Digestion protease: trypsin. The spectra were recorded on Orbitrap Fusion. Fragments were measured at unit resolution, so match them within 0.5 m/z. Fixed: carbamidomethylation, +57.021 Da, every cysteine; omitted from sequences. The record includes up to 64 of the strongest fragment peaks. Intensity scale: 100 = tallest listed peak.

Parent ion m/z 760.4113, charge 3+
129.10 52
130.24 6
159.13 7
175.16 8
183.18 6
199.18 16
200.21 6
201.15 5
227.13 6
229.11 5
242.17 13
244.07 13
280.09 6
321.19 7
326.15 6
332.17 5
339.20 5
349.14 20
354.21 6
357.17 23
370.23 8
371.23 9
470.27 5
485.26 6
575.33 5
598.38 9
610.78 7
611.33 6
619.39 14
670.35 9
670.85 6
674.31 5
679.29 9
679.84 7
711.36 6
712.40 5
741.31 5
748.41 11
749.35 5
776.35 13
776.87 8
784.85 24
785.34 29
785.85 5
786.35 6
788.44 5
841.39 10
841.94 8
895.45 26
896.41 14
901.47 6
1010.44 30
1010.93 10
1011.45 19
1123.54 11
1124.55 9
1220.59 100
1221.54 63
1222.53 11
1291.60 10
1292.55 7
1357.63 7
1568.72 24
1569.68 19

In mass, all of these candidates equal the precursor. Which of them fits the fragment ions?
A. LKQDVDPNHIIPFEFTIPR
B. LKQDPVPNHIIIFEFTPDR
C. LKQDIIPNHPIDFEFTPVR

Option: C; peptide: LKQDIIPNHPIDFEFTPVR. The matched b and y ions number 5 for A, 5 for B and 19 for C.

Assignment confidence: 0.99
Peak assignments:
m/z 175.16: y1
m/z 242.17: b2
m/z 354.21: y3-NH3
m/z 370.23: b3
m/z 371.23: y3
m/z 485.26: b4
m/z 598.38: b5
m/z 610.78: y10++
m/z 619.39: y5
m/z 670.35: y11-H2O++
m/z 679.29: y11++
m/z 711.36: b6
m/z 748.41: y6
m/z 749.35: y6 13C
m/z 776.35: y13-NH3++ or y13-H2O++
m/z 785.34: y13++
m/z 841.39: y14++
m/z 895.45: y7
m/z 896.41: y7 13C
m/z 1010.44: y8
m/z 1123.54: y9
m/z 1124.55: y9 13C
m/z 1220.59: y10
m/z 1221.54: y10 13C
m/z 1357.63: y11
m/z 1568.72: y13
m/z 1569.68: y13 13C